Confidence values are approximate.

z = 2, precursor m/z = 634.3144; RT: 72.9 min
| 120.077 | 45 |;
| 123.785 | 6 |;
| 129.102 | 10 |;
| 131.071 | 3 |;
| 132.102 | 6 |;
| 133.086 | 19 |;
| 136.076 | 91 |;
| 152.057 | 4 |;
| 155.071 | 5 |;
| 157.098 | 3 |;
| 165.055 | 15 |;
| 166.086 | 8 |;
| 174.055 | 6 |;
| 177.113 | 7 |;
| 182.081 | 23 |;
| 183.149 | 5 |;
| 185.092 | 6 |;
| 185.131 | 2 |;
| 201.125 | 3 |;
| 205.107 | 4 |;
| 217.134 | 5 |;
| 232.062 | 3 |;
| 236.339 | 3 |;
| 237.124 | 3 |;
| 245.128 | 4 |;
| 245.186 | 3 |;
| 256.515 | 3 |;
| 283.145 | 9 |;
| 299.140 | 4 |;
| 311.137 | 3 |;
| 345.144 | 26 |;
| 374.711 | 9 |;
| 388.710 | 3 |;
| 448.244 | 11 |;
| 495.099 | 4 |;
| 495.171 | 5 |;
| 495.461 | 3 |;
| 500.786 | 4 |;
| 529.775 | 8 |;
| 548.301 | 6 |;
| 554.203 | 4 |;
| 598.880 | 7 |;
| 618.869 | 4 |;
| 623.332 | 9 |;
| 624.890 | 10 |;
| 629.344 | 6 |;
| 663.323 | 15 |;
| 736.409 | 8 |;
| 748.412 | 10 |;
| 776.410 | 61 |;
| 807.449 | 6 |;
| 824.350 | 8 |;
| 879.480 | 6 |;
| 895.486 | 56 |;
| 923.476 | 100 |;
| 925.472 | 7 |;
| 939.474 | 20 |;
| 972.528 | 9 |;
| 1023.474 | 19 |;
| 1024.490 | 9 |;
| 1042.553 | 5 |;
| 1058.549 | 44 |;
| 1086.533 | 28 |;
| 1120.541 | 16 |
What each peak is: immonium Y at 136.076 | y(1) at 182.081 | a(2) at 217.134 | b(2) at 245.128 | int(FY-28) at 283.145 | int(FY) at 311.137 | y(2) at 345.144 | b(6)^2+ at 388.710 | b(4) at 548.301 | int(PFRDI) at 629.344 | b(5) at 663.323 | a(6) at 748.412 | b(6) at 776.410 | a(7) at 895.486 | b(7) at 923.476 | y(7) at 1023.474 | a(8) at 1058.549 | b(8) at 1086.533 | y(8) at 1120.541
Putative IDs: {"FPFRDIFYY": "99%"}
Molecular formula: C66H82N12O14; Theoretical neutral mass: 1266.6073 Da; Mass error: +5.4 ppm; Bonds covered: 7 of 8; From protein: Transcription termination factor 1 (TTF1, Q15361); Protein positions: 860-868; Species: Homo sapiens; Neutral mass: 1266.614 Da; Order not fixed by the main ion series: F3-R4

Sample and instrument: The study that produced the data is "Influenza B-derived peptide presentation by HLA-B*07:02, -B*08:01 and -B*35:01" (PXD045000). The sample derives from Homo sapiens. Sample details: strain: C1R.B*35:01; material: B-lymphoblastoid cells; genotype: transfected with HLA-B*35:01; treatment: uninfected; extract: HLA class I peptides immunopurified with W6/32 antibody; fraction: pool 8. Digestion enzyme: none used. Recorded on Q Exactive.